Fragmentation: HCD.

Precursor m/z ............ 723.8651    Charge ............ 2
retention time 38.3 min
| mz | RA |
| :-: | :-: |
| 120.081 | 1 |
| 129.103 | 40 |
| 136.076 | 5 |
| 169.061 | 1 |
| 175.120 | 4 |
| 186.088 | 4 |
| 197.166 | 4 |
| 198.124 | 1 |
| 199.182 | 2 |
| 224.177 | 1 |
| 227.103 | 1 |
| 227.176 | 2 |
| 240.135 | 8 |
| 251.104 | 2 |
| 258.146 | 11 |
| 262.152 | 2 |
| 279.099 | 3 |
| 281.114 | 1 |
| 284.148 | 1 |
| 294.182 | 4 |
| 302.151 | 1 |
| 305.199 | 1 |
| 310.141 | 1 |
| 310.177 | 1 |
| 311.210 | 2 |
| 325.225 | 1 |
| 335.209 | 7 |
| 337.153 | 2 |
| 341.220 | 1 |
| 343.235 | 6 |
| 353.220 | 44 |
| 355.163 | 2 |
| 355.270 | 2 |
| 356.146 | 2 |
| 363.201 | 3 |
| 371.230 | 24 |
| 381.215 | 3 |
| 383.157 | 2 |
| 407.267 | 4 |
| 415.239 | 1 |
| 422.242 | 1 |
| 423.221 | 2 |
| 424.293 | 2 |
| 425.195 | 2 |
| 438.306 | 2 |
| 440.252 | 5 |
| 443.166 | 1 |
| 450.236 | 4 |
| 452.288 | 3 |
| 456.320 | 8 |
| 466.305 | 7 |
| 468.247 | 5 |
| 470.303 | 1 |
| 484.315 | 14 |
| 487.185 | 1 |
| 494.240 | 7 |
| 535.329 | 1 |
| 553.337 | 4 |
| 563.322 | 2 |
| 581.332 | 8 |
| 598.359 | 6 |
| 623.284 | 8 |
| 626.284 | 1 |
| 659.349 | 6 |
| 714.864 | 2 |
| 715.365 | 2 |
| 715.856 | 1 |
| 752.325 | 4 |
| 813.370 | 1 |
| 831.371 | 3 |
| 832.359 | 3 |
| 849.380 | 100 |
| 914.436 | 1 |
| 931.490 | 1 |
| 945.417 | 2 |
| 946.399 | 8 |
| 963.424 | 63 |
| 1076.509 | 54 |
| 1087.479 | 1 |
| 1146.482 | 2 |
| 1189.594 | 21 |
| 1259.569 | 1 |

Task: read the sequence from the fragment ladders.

The precursor ion (m/z 723.8651, charge 2+) has a neutral mass of 1445.716 Da.

y series from the C-terminal end, starting value H2O + H+ (19.018):
y1 175.120: +156.102 = R
y2 262.152: +87.032 = S
y3 363.201: +101.049 = T
y4 494.240: +131.039 = M
y5 623.284: +129.044 = E
y6 752.325: +129.041 = E
y7 849.380: +97.055 = P
y8 963.424: +114.044 = N
y9 1076.509: +113.085 = L/I
y10 1189.594: +113.085 = L/I
Mass difference, last y ion to MH+: 257.13 = possibly A + W, or E + K, or R + T

Reading the b ions from the N-terminus, with a proton (1.007) as the start:
b2 258.146: +257.139 = possibly E + K, or R + T
b3 371.230: +113.084 = L/I
b4 484.315: +113.085 = L/I
b5 598.359: +114.044 = N

Together the steps give [257.139 Da]LLNPEEMTSR, with each open stretch written as its mass. Each L may be isoleucine.

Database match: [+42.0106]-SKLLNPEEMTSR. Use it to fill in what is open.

257.139 = [+42.0106]-SK (calculated 257.138)
Total: 1445.718 Da calculated, 1445.716 Da from the precursor.

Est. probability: 99%
Interpreted peaks: y1 175.120 | internal LL-CO 199.182 | internal PE 227.103 | internal LL 227.176 | b2-H2O 240.135 | b2 258.146 | y2 262.152 | internal LLN 341.220 | a3 343.235 | b3-H2O 353.220 | internal KLL 355.270 | internal PEE 356.146 | y3 363.201 | b3 371.230 | y7++ 425.195 | a4 456.320 | b4-H2O 466.305 | b8-H2O++ 468.247 | b4 484.315 | internal PEEM 487.185 | y4 494.240 | b5-NH3 581.332 | b5 598.359 | y5 623.284 | y11++ 659.349 | precursor-H2O++ 714.864 | precursor-H2O++ isotope 715.365 | y6 752.325 | y7-H2O 831.371 | y7-NH3 832.359 | y7 849.380 | y8-H2O 945.417 | y8-NH3 946.399 | y8 963.424 | y9 1076.509 | y10 1189.594